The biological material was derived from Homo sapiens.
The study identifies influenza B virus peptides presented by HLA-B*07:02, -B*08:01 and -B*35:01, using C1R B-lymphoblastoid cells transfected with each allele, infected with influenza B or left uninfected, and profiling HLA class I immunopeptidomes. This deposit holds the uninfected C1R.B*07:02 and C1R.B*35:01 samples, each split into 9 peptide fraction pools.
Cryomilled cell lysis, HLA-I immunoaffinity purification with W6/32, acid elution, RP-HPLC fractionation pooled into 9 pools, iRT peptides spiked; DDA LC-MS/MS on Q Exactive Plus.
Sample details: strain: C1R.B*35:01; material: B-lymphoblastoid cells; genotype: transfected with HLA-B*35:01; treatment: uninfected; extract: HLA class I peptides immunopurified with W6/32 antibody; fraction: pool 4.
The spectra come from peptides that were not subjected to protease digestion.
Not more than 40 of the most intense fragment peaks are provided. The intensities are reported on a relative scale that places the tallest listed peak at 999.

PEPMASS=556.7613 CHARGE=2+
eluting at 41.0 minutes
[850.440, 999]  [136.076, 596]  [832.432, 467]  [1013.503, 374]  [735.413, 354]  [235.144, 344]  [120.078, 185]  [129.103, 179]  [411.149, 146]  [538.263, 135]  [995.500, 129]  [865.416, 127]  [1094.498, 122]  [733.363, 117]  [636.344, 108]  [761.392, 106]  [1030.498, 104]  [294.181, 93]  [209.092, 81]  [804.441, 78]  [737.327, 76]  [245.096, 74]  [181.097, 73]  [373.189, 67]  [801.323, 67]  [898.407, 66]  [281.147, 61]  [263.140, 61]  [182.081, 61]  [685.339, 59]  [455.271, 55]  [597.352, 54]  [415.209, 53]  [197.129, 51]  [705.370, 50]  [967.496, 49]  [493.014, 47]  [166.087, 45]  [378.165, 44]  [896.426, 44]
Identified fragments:
166.09: y1
294.18: y2
538.26: y4
685.34: y5
209.09: b2-NH3
411.15: b4-NH3
801.32: b7-H2O
120.08: imm(F)
Ranked matches: {"QPSDFPM[+15.9949]KF": "fairly confident"}
Modifications: oxidation on M7 | Formula: C51H73N11O15S | Calculated mass: 1111.5008 Da | Mass error: +6.5 ppm | Explained intensity: 14% | Protein: Sentrin-specific protease 5 (SENP5, Q96HI0)
Looks chimeric with: VYDVRQAYV/2 at m/z 556.79, with b2 263.14, b3 378.17, y5 636.34, y6 735.41, b6 761.39, b7 832.43, y7 850.44, b8 995.50, y8 1013.50